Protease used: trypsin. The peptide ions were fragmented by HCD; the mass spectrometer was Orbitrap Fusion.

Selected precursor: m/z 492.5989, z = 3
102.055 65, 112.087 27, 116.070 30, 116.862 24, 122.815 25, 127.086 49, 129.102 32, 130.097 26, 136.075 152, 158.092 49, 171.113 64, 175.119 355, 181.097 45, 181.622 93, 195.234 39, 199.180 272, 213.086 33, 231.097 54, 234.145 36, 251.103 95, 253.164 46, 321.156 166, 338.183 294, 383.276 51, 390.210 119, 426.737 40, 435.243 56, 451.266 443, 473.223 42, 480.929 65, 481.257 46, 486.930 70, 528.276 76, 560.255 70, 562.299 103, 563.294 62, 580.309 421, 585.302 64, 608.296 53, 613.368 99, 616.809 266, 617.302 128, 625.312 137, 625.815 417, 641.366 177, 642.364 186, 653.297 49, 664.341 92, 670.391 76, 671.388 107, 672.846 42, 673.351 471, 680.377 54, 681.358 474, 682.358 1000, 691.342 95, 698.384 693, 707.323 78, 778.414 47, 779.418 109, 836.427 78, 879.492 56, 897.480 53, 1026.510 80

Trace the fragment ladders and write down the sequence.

The precursor m/z of 492.5989 at charge 3+ translates to a neutral mass of 1474.775 Da.

From a start of water plus a proton (19.018), the y ions read from the C-terminal end:
y1 175.119: +156.101 = R
y2 338.183: +163.064 = Y
y3 451.266: +113.083 = L/I
y4 580.309: +129.043 = E
y5 681.358: +101.049 = T
y6 778.414: +97.056 = P
From the last y ion up to MH+: 697.37 = a stretch of undetermined residues

Take a proton (1.007) as the start and read the b series from the N-terminus:
b 383.276: +382.269 = a stretch of undetermined residues
b 641.366: +258.090 = possibly E + E
b 698.384: +57.018 = G

Partial sequence: [382.269 Da][258.090 Da]GPTELYR. Each L may be isoleucine.

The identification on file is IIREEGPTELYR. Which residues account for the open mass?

The gap of 382.269 is IIR, calculated 382.269.
The gap of 258.090 is EE, calculated 258.085.
Total: 1474.778 Da calculated, 1474.775 Da from the precursor.

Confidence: 0.99
Interpreted peaks: b6 (698.384), y5 (681.358), y3 (451.266), y4 (580.309), y1 (175.119), y2 (338.183), a2 (199.180), b5 (641.366), y2-NH3 (321.156), Imm-Y (136.075), y10²⁺ (625.312), y4-H2O (562.299), a5 (613.368), a6 (670.391), internal-IREE (528.276), parent-NH3³⁺ (486.930), Imm-E (102.055), b6-H2O (680.377), internal-TE (231.097), b3 (383.276), y1-NH3 (158.092), y6 (778.414), y11-H2O²⁺ (672.846), internal-TE-H2O (213.086), Imm-R-NH3 (112.087)